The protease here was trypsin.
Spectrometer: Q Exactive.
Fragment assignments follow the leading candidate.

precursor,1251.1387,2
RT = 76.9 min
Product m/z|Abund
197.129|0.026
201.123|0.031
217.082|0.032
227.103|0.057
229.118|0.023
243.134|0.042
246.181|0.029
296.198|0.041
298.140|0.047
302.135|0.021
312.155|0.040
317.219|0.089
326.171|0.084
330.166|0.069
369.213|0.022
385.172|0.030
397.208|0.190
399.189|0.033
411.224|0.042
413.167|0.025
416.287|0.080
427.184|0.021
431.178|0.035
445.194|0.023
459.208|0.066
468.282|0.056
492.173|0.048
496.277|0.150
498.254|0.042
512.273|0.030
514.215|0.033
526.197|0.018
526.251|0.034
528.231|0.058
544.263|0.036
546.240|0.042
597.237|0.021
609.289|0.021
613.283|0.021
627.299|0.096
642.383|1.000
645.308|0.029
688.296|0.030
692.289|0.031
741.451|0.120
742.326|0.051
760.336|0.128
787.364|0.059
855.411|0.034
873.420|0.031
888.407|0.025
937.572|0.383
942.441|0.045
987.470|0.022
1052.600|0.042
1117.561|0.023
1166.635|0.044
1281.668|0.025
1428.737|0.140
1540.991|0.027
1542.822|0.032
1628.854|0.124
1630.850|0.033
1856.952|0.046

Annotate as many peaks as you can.
ion	m/z
y2 +VK	246.181
y3 +A	317.219
y4 +V	416.287
y6 +PE	642.383
y7 +V	741.451
y9 +PV	937.572
y10 +D	1052.600
y11 +N	1166.635
y12 +D	1281.668
y13 +F	1428.737
y15 +SI	1628.854
y17 +DI	1856.952
b2 +TD	217.082
b3 +I	330.166
b4 +E	459.208
b5 +S	546.240
b6 +V	645.308
b7 +D	760.336
b8 +I	873.420
b3-H2O	312.155
b5-H2O	528.231
b6-H2O	627.299
b7-H2O	742.326
b8-H2O	855.411
b9-H2O	942.441
internal PV	197.129
internal IS	201.123
internal PE	227.103
internal DI	229.118
internal IE	243.134
internal PVV	296.198
internal SVD	302.135
internal VPE	326.171
internal PEVA	397.208
internal DPVV	411.224
internal ESVD	431.178
internal DIES	445.194
internal FDND	492.173
internal PEVAV	496.277

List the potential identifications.
1) TDIESVDISIFDNDPVVPEVAVK [99%]

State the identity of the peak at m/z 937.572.
The signal at m/z 937.572 is annotated y9: the last 9 residues (PVVPEVAVK), charge 1+.

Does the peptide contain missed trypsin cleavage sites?
None present.